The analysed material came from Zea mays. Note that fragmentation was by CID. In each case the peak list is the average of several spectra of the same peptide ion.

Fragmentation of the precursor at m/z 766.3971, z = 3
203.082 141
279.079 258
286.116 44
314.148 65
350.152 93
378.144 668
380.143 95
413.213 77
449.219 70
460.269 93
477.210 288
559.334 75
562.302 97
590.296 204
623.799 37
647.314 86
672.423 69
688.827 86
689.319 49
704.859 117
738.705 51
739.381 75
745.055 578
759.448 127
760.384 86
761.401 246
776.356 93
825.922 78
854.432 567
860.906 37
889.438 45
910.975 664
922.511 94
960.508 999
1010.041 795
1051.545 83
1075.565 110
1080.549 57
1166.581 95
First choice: M(ox)MVVLGELGGKDEYSLVEALK (medium, 70%); or MM(ox)VVLGELGGKDEYSLVEALK (very low, 30%)
The doubt is over which residue is modified.
Peak annotations for the leading candidate: 460.269: y(4), 559.334: y(5), 672.423: y(6), 759.448: y(7), 922.511: y(8), 1051.545: y(9), 1166.581: y(10), 704.859: y(13)(2+), 761.401: y(14)(2+), 825.922: y(15)(2+), 854.432: y(16)(2+), 910.975: y(17)(2+), 960.508: y(18)(2+), 1010.041: y(19)(2+), 1075.565: y(20)(2+), 279.079: b(2), 378.144: b(3), 477.210: b(4), 590.296: b(5), 647.314: b(6), 776.356: b(7), 889.438: b(8), 623.799: b(12)(2+), 314.148: b(3)-CH4SO, 413.213: b(4)-CH4SO, 860.906: b(16)-H2O(2+), 350.152: a(3), 449.219: a(4), 562.302: a(5), 745.055: parent-CH4SO(3+), 760.384: parent-H2O(3+), 380.143: int(EYS)